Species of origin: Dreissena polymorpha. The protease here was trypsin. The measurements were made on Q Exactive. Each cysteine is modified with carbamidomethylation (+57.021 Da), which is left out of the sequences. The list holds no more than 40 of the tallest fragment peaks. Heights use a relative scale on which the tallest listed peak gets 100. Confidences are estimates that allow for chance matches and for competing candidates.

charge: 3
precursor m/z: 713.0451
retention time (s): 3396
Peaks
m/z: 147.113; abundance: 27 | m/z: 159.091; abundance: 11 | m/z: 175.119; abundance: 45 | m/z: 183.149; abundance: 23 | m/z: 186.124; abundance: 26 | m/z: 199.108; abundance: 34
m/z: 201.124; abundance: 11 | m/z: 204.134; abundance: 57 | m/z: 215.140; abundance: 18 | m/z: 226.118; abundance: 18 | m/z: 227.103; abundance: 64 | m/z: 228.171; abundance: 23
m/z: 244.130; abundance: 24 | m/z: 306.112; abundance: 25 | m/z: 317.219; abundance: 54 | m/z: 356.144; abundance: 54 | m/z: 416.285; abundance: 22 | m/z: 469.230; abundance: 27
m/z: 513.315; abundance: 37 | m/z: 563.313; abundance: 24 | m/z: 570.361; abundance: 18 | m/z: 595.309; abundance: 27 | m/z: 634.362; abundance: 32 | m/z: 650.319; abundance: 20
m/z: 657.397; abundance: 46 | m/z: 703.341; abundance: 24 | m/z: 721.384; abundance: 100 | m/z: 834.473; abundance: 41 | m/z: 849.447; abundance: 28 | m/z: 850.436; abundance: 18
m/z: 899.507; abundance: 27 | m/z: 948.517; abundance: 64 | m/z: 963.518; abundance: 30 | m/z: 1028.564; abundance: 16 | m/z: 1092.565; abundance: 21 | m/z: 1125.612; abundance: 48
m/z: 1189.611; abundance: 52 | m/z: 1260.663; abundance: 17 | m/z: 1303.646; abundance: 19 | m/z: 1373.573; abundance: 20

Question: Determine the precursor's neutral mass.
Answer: Subtract 1.00728 from the m/z and multiply the result by 3: 2136.113 Da.

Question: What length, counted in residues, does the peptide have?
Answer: Residue count: 20.

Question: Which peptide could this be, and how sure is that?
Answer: VKGTDKTFAPEEISAM(+15.99)VLGK [99%]

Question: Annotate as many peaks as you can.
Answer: 147.113 [y(1)], 186.124 [y(2)-H2O], 199.108 [int. PE-CO], 201.124 [int. IS], 204.134 [y(2)], 227.103 [int. PE], 228.171 [b(2)], 244.130 [int. DK], 306.112 [int. SAM(+15.99)], 317.219 [y(3)], 356.144 [int. PEE], 416.285 [y(4)], 469.230 [int. PEEI], 563.313 [y(5)], 570.361 [y(6)-CH4SO], 595.309 [y(11)^2], 634.362 [y(6)], 657.397 [y(7)-CH4SO], 721.384 [y(7)], 834.473 [y(8)], 948.517 [b(9)], 963.518 [y(9)], 1028.564 [y(10)-CH4SO], 1092.565 [y(10)], 1125.612 [y(11)-CH4SO], 1189.611 [y(11)], 1260.663 [y(12)], 1303.646 [b(12)]